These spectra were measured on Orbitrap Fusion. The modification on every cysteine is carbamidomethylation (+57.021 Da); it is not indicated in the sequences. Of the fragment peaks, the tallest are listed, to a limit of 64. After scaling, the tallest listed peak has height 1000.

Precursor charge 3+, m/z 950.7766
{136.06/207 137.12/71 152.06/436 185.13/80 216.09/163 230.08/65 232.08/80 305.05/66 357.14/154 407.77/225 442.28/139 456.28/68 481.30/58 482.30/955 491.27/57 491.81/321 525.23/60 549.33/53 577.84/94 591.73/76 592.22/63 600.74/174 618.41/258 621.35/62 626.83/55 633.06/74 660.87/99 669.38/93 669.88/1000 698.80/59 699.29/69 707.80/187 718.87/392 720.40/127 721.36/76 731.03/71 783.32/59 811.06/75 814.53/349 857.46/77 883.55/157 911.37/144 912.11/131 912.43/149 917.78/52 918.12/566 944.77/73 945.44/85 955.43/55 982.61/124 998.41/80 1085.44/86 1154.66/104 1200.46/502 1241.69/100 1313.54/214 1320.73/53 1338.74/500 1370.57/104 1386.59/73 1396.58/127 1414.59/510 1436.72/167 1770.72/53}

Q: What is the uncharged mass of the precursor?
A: 2849.308 Da, calculated as (m/z − 1.00728) × 3.

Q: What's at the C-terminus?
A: Arginine [R].

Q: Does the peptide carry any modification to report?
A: Yes. Present: a heavy SILAC label on R5, phosphorylation on S18, a heavy SILAC label on K21 and a heavy SILAC label on R25.

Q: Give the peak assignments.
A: 185.13 is y_1, 482.30 is y_4, 618.41 is y_5, 814.53 is y_7, 407.77 is y_7++, 491.27 is y_8++, 626.83 is y_11++, 1436.72 is y_13, 718.87 is y_13++, 912.43 is y_24+++, 230.08 is b_2, 783.32 is b_6, 911.37 is b_7, 998.41 is b_8, 1085.44 is b_9, 1200.46 is b_10, 600.74 is b_10++, 1313.54 is b_11, 1414.59 is b_12, 707.80 is b_12++, 1770.72 is b_16, 883.55 is y_8-H3PO4, 442.28 is y_8-H3PO4++, 982.61 is y_9-H3PO4, 491.81 is y_9-H3PO4++, 549.33 is y_10-H3PO4++, 1154.66 is y_11-H3PO4, 577.84 is y_11-H3PO4++, 1241.69 is y_12-H3PO4, 621.35 is y_12-H3PO4++, 1338.74 is y_13-H3PO4, 669.88 is y_13-H3PO4++, 720.40 is y_14-H3PO4++, 591.73 is b_10-H2O++, 592.22 is b_10-NH3++, 1396.58 is b_12-H2O, 698.80 is b_12-H2O++, 699.29 is b_12-NH3++, 1386.59 is a_12, 918.12 is p-H3PO4+++, 944.77 is p-H2O+++, 357.14 is int(PSGD)

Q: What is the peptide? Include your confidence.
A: {"DNEER[Label:13C(6)15N(4)]EQSSDLTPSGDVS[Phospho]PVK[Label:13C(6)15N(2)]PLSR[Label:13C(6)15N(4)]": "99%"}